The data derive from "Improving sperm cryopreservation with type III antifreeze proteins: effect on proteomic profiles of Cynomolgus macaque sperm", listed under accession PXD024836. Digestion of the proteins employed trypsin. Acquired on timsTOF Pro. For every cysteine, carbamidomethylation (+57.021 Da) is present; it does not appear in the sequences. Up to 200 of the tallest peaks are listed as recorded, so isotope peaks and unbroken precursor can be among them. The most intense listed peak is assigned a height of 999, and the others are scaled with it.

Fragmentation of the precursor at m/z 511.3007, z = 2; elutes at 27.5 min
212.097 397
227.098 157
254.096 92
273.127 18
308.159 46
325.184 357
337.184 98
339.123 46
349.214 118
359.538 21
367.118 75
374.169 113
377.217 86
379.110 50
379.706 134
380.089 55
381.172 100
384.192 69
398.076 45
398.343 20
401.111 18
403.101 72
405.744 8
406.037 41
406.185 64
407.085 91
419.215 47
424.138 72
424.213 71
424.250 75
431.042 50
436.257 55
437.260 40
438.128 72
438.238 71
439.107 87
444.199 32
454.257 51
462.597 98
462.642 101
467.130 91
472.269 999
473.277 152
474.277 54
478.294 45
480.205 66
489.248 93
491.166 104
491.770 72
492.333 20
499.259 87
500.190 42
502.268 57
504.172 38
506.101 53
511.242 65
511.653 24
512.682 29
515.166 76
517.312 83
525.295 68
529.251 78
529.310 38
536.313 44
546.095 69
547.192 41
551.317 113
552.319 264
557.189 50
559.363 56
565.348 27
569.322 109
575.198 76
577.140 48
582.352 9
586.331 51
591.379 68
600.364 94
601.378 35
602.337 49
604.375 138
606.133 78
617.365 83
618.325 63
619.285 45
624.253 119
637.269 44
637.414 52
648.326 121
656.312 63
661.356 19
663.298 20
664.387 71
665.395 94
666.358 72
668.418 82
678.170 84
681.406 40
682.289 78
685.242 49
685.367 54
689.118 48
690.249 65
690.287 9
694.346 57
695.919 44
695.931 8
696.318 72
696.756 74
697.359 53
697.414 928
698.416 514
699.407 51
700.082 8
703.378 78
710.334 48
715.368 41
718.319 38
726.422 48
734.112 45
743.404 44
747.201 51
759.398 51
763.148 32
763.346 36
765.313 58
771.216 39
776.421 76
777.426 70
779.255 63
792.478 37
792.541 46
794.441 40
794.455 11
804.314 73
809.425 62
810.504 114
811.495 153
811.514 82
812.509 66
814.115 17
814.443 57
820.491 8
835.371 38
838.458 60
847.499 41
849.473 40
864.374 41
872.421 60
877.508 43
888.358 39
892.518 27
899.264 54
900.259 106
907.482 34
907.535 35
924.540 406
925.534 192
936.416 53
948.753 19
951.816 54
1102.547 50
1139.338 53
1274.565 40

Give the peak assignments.
  212.097 b2
  308.159 b3-NH3
  325.184 b3
  349.214 y6 2+
  379.706 b7-H2O 2+
  454.257 y4-H2O
  472.269 y4
  582.352 y5-H2O
  600.364 y5
  697.414 y6
  698.416 y6 M+1
  759.398 b7-NH3
  776.421 b7
  777.426 b7 M+1
  792.478 y7-H2O
  810.504 y7
  811.514 y7 M+1
  924.540 y8

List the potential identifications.
PNLPKPEVK
ID confidence: very strong

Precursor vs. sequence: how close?
The expected m/z is 511.3057, making the error -9.7 ppm.

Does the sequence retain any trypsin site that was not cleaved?
No missed cleavages.